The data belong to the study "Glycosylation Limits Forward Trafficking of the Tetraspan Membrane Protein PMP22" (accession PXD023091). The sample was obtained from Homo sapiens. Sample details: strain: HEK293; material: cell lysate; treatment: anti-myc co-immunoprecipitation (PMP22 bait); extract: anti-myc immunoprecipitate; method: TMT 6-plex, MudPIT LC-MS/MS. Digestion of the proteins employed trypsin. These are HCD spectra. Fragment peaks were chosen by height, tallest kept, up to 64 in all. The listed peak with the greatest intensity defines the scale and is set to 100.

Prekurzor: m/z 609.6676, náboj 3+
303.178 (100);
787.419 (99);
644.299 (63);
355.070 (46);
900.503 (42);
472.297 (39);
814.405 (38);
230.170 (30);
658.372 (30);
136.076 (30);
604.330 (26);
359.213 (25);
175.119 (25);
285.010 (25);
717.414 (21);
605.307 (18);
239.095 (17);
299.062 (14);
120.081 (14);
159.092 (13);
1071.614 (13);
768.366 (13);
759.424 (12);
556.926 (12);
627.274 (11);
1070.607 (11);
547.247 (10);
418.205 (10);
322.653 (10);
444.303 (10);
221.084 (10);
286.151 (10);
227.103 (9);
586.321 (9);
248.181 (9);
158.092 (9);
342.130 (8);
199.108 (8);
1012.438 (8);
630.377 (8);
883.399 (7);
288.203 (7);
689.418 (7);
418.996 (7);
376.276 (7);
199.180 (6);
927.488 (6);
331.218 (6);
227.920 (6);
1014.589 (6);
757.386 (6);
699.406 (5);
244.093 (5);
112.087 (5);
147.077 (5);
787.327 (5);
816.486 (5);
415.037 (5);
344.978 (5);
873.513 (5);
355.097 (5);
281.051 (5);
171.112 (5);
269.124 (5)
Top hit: (tmt)-EIWELIGIPEDQR
Conf.: confident
Mods: a TMT 6/10/11-plex tag on the N-terminus
Calculated monoisotopic mass: 1825.9777 Da
Precursor mass error: +1.8 ppm
Bond coverage: 12 of 12
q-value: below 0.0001
Protein match: Protein regulator of cytokinesis 1 (PRC1, O43663)
Residues: 24-36
Taxon: Homo sapiens
Order not fixed by the main ion series: none
Peak identities:
y1: 175.119
y2: 303.178
y3: 418.205
y4: 547.247
y5: 644.299
y5^2: 322.653
y6: 757.386
y7: 814.405
y8: 927.488
b1: 359.213
b2: 472.297
b3: 658.372
b4: 787.419
b5: 900.503
b7: 1070.607
y1-NH3: 158.092
y2-NH3: 286.151
y5-NH3: 627.274
a1: 331.218
a2: 444.303
a3: 630.377
a4: 759.424
internal-IG: 171.112
internal-PE-CO: 199.108
internal-PE: 227.103
internal-DQ: 244.093
internal-PED: 342.130
Imm-R-NH3: 112.087
Imm-W: 159.092
cleaved tag: 230.170
b7 13C: 1071.614